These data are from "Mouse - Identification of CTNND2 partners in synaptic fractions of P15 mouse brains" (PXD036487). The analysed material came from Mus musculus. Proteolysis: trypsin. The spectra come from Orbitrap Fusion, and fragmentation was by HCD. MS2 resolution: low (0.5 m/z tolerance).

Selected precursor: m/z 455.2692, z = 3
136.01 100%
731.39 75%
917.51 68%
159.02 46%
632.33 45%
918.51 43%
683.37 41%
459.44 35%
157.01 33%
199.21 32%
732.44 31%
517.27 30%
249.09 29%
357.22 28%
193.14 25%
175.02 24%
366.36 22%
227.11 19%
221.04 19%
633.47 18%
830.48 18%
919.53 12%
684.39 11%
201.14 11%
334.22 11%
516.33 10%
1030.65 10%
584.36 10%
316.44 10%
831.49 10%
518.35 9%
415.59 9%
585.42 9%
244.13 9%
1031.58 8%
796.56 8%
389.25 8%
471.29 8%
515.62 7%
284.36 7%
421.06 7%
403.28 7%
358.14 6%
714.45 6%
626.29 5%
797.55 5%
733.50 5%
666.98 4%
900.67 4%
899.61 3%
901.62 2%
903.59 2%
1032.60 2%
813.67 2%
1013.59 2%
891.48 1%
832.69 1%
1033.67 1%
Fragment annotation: 731.39 -> y6, 917.51 -> y8, 159.02 -> imm(W), 632.33 -> y5, 918.51 -> y8 isotope, 459.44 -> y8++, 732.44 -> y6 isotope, 357.22 -> y3, 366.36 -> y6++, 227.11 -> y2-NH3, 633.47 -> y5 isotope, 830.48 -> y7, 334.22 -> b2, 516.33 -> y9++, 1030.65 -> y9, 831.49 -> y7 isotope, 415.59 -> y7++, 244.13 -> y2, 1031.58 -> y9 isotope, 358.14 -> y3 isotope, 899.61 -> y8-H2O
Matches:
  M(ox)WLSVVKFLPK (prob. 90%)
Elemental formula: C67H106N14O14S | Calculated mass: 1362.7734 Da | Intensity explained: 51% | Cleavages seen: 7 of 10 | From protein: Monoacylglycerol lipase ABHD6 (Abhd6, Q8R2Y0) | Species: Mus musculus | Termini: one end was not made by the enzyme